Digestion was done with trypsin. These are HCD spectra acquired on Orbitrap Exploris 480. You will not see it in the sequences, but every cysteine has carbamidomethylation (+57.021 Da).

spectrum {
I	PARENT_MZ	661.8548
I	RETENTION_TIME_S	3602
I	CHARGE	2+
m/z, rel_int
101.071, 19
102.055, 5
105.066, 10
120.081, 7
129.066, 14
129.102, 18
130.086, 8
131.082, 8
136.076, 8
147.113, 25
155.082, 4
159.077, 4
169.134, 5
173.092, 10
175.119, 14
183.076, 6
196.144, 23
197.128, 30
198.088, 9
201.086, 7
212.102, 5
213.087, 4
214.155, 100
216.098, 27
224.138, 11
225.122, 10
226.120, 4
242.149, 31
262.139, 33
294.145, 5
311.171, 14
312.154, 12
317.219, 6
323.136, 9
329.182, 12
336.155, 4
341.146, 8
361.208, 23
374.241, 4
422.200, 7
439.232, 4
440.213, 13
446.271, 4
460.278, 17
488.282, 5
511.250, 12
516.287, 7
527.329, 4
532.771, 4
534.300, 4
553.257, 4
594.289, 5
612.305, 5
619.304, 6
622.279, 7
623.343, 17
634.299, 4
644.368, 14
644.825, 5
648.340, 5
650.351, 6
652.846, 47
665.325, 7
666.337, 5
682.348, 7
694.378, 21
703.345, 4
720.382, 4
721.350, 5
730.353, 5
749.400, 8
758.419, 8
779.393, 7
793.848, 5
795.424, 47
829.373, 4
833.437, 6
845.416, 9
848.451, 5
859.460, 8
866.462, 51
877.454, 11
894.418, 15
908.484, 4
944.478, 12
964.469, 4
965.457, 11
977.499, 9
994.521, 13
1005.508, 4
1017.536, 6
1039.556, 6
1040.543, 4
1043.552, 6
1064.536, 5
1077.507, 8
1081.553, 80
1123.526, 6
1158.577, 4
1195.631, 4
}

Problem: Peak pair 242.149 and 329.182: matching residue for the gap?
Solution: The distance between the peaks is 87.033, which fits the residue mass of serine (S), 87.032.

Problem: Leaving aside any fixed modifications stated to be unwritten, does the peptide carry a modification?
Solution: None to report.

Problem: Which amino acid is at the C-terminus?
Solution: Residue: lysine (K).

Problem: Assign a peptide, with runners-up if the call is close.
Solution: QISQATAYVVDK [high]

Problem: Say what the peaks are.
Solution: a1 = 101.071, y1-H2O = 129.102, y1-NH3 = 130.086, imm Y = 136.076, y1 = 147.113, int AT-H2O = 155.082, int AT = 173.092, int SQ-H2O = 198.088, a2 = 214.155, int SQ = 216.098, b2-H2O = 224.138, b2-NH3 = 225.122, b2 = 242.149, y2 = 262.139, b3-H2O = 311.171, b3-NH3 = 312.154, b3 = 329.182, int TAY = 336.155, y3 = 361.208, b4-H2O = 439.232, b4-NH3 = 440.213, y4 = 460.278, b5-NH3 = 511.250, y10-NH3²⁺ = 532.771, b6-NH3 = 612.305, y5 = 623.343, p-H2O²⁺ = 652.846, b7-H2O = 682.348, y6 = 694.378, y7 = 795.424, b8-H2O = 845.416, y8-H2O = 848.451, y8 = 866.462, b9-H2O = 944.478, y9-NH3 = 977.499, y9 = 994.521, b10-H2O = 1043.552, y10-NH3 = 1064.536, y10 = 1081.553, b11-H2O = 1158.577